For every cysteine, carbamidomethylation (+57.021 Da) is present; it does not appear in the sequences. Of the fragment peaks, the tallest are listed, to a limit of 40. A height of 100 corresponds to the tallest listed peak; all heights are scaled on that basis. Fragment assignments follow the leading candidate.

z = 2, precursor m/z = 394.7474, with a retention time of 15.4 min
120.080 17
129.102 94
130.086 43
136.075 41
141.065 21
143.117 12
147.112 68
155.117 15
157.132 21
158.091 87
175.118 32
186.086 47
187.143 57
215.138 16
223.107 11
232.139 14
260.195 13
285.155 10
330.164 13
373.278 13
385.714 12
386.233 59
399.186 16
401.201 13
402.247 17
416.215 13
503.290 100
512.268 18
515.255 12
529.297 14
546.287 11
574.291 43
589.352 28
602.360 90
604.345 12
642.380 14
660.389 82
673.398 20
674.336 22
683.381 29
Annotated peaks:
ion	m/z
y1 +K	147.112
y2 +L	260.195
y3 +L	373.278
y5 +TD	589.352
y6 +A	660.389
b4	416.215
b5 +L	529.297
b6 +L	642.380
y1-H2O	129.102
y1-NH3	130.086
b4-NH3	399.186
b5-NH3	512.268
p-NH3 2+	386.233
internal TDL	330.164
internal ATDL	401.201
First choice: KATDLLK
Probability: 95%
Close rivals: none in contention
Modifications: none
Elemental formula: C35H65N9O11
Error: -0.1 ppm
Matched intensity: 39%
Cleavages seen: 5 of 6
Source protein: Suppressor of Ty 6 homolog (emb-5, P34703)
Residues whose order the peaks leave open: T3-D4

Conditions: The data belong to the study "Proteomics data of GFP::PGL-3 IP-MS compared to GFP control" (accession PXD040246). Derived from Caenorhabditis elegans. The proteins had been digested by trypsin. How were the spectra acquired? On Orbitrap Exploris 480, using HCD.